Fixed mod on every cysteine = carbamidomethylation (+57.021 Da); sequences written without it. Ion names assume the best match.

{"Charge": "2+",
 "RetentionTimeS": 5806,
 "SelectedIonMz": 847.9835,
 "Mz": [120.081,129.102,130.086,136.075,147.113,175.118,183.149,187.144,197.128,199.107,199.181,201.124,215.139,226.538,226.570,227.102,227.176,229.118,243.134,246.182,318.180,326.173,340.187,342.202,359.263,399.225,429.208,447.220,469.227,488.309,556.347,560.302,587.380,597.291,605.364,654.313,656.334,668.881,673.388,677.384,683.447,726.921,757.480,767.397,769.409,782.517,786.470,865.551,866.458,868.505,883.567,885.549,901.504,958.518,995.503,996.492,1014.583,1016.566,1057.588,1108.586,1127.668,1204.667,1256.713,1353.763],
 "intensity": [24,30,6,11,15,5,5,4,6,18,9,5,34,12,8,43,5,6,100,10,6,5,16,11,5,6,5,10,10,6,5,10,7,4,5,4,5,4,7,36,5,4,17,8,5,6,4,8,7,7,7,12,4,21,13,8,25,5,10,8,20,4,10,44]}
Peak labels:
147.113,y1 +K
246.182,y2 +V
359.263,y3 +I
488.309,y4 +E
587.380,y5 +V
757.480,y7 +GI
885.549,y8 +Q
1014.583,y9 +E
1127.668,y10 +I
1256.713,y11 +E
1353.763,y12 +P
677.384,y12(2+)
726.921,y13(2+) +V
243.134,b2 +LE
342.202,b3 +V
995.503,b9
1108.586,b10 +I
129.102,y1-H2O
130.086,y1-NH3
868.505,y8-NH3
215.139,a2
197.128,int(VP)
199.107,int(PE-CO)
201.124,int(EV-CO)
227.102,int(PE)
229.118,int(EV)
326.173,int(EVP)
340.187,int(PEI)
399.225,int(GIVE)
469.227,int(PEIE)
597.291,int(PEIEQ)
654.313,int(PEIEQG)
Proposed peptide: LEVPEIEQGIVEIVK, 0.99
PTMs: none
Elemental formula: C77H131N17O25
Error: +1.3 ppm
Backbone bonds with an ion: 13 of 14
Source protein: Transcription termination/antitermination protein NusA (nusA, H9UC04)
Location: 210-224
Organism: Fervidobacterium pennivorans
Neutral mass: 1693.952 Da
Order not fixed by the main ion series: L1-E2

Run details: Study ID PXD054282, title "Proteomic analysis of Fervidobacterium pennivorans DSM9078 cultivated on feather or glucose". Species: Fervidobacterium pennivorans DSM 9078. The sample: strain: DSM 9078; genome: CP003260. Proteins were subjected to digestion with trypsin. The instrument in this experiment was Orbitrap Exploris 480.